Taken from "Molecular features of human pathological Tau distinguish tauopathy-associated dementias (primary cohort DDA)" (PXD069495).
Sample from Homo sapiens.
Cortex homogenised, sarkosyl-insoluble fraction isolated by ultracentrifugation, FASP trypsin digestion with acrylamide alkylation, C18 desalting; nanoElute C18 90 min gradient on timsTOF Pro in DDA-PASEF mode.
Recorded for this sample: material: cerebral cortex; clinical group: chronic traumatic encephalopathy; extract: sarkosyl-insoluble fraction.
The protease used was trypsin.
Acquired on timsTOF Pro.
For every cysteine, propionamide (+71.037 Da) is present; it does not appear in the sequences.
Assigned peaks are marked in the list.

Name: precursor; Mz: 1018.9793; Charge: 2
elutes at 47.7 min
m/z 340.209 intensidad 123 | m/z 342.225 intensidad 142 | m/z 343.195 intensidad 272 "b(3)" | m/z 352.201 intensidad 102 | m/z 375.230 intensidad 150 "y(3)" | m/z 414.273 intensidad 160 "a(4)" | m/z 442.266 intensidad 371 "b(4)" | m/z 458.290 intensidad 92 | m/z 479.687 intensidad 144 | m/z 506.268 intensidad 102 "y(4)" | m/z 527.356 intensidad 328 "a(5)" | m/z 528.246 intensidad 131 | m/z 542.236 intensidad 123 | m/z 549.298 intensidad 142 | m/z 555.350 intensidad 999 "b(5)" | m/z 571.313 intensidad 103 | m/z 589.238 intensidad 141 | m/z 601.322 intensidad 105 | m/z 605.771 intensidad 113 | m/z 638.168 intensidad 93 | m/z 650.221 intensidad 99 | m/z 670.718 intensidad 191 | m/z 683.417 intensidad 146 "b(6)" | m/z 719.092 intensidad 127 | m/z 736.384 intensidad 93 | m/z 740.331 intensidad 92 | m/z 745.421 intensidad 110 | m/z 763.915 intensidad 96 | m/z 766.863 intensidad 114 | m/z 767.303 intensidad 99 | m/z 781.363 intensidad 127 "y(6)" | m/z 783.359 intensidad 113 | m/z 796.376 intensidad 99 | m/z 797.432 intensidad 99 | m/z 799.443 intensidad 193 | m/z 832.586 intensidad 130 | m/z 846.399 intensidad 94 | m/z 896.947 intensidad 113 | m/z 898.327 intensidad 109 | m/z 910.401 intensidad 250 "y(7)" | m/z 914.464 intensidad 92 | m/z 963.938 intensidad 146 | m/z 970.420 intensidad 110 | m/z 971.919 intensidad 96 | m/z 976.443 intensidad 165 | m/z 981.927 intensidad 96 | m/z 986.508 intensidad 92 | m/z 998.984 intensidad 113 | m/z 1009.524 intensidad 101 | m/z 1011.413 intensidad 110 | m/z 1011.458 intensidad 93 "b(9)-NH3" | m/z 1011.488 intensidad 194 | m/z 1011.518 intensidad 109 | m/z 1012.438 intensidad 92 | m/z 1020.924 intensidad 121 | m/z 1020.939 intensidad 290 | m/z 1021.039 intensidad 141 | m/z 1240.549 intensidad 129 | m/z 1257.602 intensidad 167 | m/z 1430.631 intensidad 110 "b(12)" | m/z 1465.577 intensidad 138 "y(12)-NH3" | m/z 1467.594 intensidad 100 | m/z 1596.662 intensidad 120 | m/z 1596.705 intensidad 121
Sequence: KDVVIQDDDVECTMVEK
Confidence: 0.99
Other contenders: none
Formula: C84H141N21O33S2
Calculated mass: 2035.9442 Da
Observed mass: 2035.944 Da
Order not shown by the fragments: K1-V3, D7-V10, V15-K17